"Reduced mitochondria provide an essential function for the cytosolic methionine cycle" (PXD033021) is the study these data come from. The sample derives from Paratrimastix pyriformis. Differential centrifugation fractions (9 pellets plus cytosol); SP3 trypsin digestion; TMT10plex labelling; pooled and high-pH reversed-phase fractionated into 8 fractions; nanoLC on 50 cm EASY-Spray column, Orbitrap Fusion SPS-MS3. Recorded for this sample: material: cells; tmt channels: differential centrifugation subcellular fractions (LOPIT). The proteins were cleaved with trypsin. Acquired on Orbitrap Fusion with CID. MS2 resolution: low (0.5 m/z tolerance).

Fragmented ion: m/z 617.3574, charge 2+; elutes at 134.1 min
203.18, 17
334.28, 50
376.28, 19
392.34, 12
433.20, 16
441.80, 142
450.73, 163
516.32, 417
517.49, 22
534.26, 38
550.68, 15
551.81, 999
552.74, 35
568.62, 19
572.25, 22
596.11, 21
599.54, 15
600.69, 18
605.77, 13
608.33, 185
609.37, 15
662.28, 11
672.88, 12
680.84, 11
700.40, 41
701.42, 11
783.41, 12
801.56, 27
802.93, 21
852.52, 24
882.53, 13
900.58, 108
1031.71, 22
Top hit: (tmt)-SAALGATVMAL, probability 0.99
Modifications: a TMT 6/10/11-plex tag on the N-terminus
Theoretical neutral mass: 1232.7001 Da
Mass error: +0.1 ppm
Matched intensity: 20%
Cleavages seen: 5 of 10
Organism: Paratrimastix pyriformis
Observed mass: 1232.700 Da
Specificity: one end was not made by the enzyme
Residues whose order the peaks leave open: S1-L4, G5-A6, A10-L11
Ion assignments:
mz,ion
203.18,y2
334.28,y3
534.26,y5
572.25,b4
608.33,parent-H2O^2
700.40,b6
701.42,b6 13C
801.56,b7
900.58,b8
1031.71,b9